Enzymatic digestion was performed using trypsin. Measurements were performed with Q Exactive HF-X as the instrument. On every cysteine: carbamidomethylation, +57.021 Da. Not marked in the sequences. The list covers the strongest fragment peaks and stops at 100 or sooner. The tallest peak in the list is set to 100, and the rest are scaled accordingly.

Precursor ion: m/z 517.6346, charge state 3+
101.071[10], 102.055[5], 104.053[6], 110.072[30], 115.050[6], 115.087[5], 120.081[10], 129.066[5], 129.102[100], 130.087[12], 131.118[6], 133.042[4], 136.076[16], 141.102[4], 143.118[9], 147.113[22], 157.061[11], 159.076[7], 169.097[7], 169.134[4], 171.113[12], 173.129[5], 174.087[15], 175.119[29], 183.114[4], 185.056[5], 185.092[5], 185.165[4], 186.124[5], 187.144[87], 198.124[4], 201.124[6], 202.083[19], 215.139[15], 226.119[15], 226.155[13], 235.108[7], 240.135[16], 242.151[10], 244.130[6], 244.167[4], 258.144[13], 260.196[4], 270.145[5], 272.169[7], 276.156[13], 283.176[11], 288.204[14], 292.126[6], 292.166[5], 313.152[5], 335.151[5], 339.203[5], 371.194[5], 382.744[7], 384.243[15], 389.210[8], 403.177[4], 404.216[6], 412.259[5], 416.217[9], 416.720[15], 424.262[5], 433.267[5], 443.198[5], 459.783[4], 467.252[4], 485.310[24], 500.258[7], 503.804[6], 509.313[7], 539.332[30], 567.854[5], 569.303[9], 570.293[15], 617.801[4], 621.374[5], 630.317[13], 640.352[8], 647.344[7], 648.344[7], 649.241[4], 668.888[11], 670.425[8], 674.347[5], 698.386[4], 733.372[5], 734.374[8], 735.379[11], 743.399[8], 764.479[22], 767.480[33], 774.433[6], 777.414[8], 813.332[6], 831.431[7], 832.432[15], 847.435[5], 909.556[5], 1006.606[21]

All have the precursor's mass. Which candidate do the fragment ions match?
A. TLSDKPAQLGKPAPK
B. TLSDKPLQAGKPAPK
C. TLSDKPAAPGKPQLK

C

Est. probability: 99%
Annotation:
101.071 → immonium Q
129.102 → y1-18
130.087 → y1-17
147.113 → y1
187.144 → a2
215.139 → b2
226.119 → int. APG
240.135 → int. PAA
260.196 → y2
283.176 → int. PGK
339.203 → int. PQL
384.243 → y7^2+
485.310 → y4
503.804 → y10^2+
567.854 → y11^2+
621.374 → int. PGKPQL
668.888 → y13^2+
670.425 → y6
767.480 → y7
909.556 → y9
1006.606 → y10